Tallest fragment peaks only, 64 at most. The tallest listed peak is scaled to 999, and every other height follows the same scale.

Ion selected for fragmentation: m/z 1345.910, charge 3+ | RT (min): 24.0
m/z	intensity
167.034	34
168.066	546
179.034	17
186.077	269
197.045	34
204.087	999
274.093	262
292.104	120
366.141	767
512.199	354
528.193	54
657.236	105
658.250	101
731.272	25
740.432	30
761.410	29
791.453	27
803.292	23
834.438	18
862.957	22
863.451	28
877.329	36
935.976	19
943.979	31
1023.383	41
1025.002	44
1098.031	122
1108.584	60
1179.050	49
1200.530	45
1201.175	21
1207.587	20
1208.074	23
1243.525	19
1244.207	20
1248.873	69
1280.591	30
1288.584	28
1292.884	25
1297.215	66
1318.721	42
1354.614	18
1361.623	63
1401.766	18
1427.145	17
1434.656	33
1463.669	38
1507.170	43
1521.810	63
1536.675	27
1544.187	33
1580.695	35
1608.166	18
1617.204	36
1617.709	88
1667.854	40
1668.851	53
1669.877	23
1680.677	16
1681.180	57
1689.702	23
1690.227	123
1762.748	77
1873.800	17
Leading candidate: no peptide assigned
Neutral mass: 4034.708 Da

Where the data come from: Organism(s): Homo sapiens. Experimental condition: extract: anti-MSLN affinity-purified shed MSLN, trypsin digest; fraction: fraction 3. Proteins were digested with trypsin. Run on Orbitrap Fusion.